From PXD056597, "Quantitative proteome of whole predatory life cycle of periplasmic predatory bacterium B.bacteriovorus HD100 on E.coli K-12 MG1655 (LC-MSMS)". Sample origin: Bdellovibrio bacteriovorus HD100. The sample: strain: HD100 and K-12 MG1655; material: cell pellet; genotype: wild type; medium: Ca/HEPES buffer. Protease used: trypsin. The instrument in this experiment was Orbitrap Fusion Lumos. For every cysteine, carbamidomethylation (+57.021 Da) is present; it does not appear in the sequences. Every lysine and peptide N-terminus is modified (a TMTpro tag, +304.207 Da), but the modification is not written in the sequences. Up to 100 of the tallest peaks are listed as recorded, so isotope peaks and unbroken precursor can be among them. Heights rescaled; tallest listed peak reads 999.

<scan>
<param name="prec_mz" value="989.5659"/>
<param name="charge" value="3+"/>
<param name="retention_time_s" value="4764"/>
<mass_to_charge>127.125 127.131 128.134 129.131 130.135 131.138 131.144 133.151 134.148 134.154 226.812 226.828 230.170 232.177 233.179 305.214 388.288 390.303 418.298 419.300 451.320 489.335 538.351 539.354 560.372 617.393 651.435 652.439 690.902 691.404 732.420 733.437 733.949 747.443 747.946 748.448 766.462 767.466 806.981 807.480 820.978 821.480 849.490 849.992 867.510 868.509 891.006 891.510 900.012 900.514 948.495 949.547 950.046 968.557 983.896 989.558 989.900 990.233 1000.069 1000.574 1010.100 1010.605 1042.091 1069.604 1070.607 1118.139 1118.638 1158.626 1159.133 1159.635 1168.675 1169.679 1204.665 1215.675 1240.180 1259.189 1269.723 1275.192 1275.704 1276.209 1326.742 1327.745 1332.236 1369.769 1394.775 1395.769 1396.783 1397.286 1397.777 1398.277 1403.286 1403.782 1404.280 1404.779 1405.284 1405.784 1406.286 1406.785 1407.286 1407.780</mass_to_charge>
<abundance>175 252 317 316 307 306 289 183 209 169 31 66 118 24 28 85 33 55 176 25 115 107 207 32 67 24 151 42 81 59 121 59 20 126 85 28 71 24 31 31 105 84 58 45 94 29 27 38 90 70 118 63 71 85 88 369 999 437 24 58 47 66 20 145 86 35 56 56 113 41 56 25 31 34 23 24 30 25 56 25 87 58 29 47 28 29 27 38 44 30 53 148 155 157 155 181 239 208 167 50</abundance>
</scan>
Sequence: LAAGDTDKLFGTVTTTDISK (prob. 0.99)
Precursor error: -1.2 ppm | Intensity explained: 60% | Species: Bdellovibrio bacteriovorus | Neutral mass: 2965.676 Da
Peak assignments: 451.320 [y1 +K] | 538.351 [y2 +S] | 651.435 [y3 +I] | 766.462 [y4 +D] | 867.510 [y5 +T] | 968.557 [y6 +T] | 1069.604 [y7 +T] | 1168.675 [y8 +V] | 1269.723 [y9 +T] | 1326.742 [y10 +G] | 1010.100 [y13²⁺ +KLF] | 1118.139 [y15²⁺ +TD] | 1275.192 [y19²⁺] | 418.298 [b1 +L] | 489.335 [b2 +A] | 560.372 [b3 +A] | 617.393 [b4 +G] | 732.420 [b5 +D] | 948.495 [b7 +TD] | 690.902 [b8²⁺ +K] | 747.443 [b9²⁺ +L] | 820.978 [b10²⁺ +F] | 849.490 [b11²⁺ +G] | 900.012 [b12²⁺ +T] | 949.547 [b13²⁺ +V] | 1000.069 [b14²⁺ +T] | 1158.626 [b17²⁺ +TTD] | 748.448 [y4-H2O] | 891.006 [b12-H2O²⁺] | 390.303 [a1] | 983.896 [parent-NH3³⁺] | 305.214 [whole tag] | 127.125 [reporter] | 127.131 [reporter] | 128.134 [reporter] | 129.131 [reporter] | 130.135 [reporter] | 131.138 [reporter] | 131.144 [reporter] | 133.151 [reporter] | 134.148 [reporter] | 134.154 [reporter] | 419.300 [b1 iso1] | 539.354 [y2 iso1] | 652.439 [y3 iso1] | 691.404 [b8²⁺ iso1] | 747.946 [b9²⁺ iso1] | 767.466 [y4 iso1] | 821.480 [b10²⁺ iso1] | 849.992 [b11²⁺ iso1] | 868.509 [y5 iso1] | 891.510 [b12-H2O²⁺ iso1] | 900.514 [b12²⁺ iso1] | 950.046 [b13²⁺ iso1] | 1010.605 [y13²⁺ iso1] | 1070.607 [y7 iso1] | 1118.638 [y15²⁺ iso1] | 1159.133 [b17²⁺ iso1] | 1159.635 [b17²⁺ iso2] | 1169.679 [y8 iso1] | 1275.704 [y19²⁺ iso1] | 1276.209 [y19²⁺ iso2] | 1327.745 [y10 iso1]